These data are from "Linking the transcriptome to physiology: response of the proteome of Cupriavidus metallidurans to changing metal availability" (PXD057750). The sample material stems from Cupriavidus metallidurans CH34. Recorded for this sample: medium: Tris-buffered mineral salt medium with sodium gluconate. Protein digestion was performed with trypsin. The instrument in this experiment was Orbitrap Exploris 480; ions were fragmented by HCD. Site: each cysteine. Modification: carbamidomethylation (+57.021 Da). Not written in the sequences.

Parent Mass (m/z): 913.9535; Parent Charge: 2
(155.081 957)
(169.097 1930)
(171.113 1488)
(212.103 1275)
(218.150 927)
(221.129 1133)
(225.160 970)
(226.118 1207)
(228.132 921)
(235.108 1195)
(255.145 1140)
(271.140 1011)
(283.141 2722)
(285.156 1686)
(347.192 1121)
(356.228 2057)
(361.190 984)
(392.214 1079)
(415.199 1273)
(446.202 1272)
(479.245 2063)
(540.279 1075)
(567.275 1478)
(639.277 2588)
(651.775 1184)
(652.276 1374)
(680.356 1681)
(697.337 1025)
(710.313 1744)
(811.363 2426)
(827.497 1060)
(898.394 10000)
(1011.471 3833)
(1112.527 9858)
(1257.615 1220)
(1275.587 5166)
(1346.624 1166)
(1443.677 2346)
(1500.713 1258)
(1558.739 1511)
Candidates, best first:
#1 LGVGGPAYTISTACSSSAK (secure, 99%)
Mods: only the fixed ones | Monoisotopic mass: 1825.8880 Da | Error: +2.4 ppm | Intensity explained: 68% | Cleavages seen: 13 of 18 | Species: Cupriavidus metallidurans | Measured neutral mass: 1825.892 Da
Identified fragments:
(155.081 957) <GP internal>
(169.097 1930) <PA internal>
(171.113 1488) <b2>
(212.103 1275) <GGP internal>
(218.150 927) <y2>
(221.129 1133) <?>
(225.160 970) <?>
(226.118 1207) <GPA internal>
(228.132 921) <?>
(235.108 1195) <AY internal>
(255.145 1140) <?>
(271.140 1011) <GVGG internal>
(283.141 2722) <GGPA internal>
(285.156 1686) <?>
(347.192 1121) <?>
(356.228 2057) <?>
(361.190 984) <?>
(392.214 1079) <y4>
(415.199 1273) <?>
(446.202 1272) <?>
(479.245 2063) <y5>
(540.279 1075) <?>
(567.275 1478) <?>
(639.277 2588) <y6>
(651.775 1184) <?>
(652.276 1374) <?>
(680.356 1681) <?>
(697.337 1025) <?>
(710.313 1744) <y7>
(811.363 2426) <y8>
(827.497 1060) <?>
(898.394 10000) <y9>
(1011.471 3833) <y10>
(1112.527 9858) <y11>
(1257.615 1220) <?>
(1275.587 5166) <y12>
(1346.624 1166) <y13>
(1443.677 2346) <y14>
(1500.713 1258) <?>
(1558.739 1511) <?>